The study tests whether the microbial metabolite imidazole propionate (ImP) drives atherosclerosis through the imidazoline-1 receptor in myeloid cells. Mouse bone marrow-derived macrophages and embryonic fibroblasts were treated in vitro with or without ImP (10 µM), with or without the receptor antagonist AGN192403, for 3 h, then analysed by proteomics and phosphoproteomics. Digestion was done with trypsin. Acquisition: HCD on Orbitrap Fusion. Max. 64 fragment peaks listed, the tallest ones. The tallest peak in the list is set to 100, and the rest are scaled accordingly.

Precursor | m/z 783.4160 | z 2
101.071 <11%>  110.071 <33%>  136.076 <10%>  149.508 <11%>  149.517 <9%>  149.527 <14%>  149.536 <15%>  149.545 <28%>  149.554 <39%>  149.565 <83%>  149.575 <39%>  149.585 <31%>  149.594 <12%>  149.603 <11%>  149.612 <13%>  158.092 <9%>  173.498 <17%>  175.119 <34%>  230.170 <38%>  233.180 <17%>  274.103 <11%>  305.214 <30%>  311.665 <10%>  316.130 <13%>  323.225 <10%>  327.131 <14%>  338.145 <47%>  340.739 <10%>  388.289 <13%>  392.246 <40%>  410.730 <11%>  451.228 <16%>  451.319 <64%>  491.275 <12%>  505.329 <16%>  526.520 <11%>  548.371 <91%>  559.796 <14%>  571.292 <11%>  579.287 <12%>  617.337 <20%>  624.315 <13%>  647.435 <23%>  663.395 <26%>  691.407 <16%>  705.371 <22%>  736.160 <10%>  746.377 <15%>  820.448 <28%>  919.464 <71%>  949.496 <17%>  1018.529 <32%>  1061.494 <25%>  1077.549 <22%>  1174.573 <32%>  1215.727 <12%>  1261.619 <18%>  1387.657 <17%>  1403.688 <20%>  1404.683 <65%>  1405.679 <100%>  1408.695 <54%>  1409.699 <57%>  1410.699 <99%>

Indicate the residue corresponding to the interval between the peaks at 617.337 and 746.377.
Gap 129.040: glutamate (E), residue mass 129.043.

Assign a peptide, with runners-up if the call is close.
1. [TMTpro]-SIWEEQINSR (very strong)

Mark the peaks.
101.071 -> immonium Q | 158.092 -> y(1)-NH3 | 175.119 -> y(1) | 305.214 -> tag ion | 392.246 -> b(1) | 505.329 -> b(2) | 579.287 -> y(9)-NH3^2+ | 617.337 -> y(5) | 691.407 -> b(3) | 746.377 -> y(6) | 820.448 -> b(4) | 949.496 -> b(5) | 1061.494 -> y(8) | 1077.549 -> b(6) | 1174.573 -> y(9)
Probable second peptide in the scan: [TMTpro]-GEVDVDVPK[TMTpro], 2+, precursor 783.46. Ions: 451.319 -> y(1) | 491.275 -> b(2) | 548.371 -> y(2) | 647.435 -> y(3) | 705.371 -> b(4) | 919.464 -> b(6) | 1018.529 -> b(7)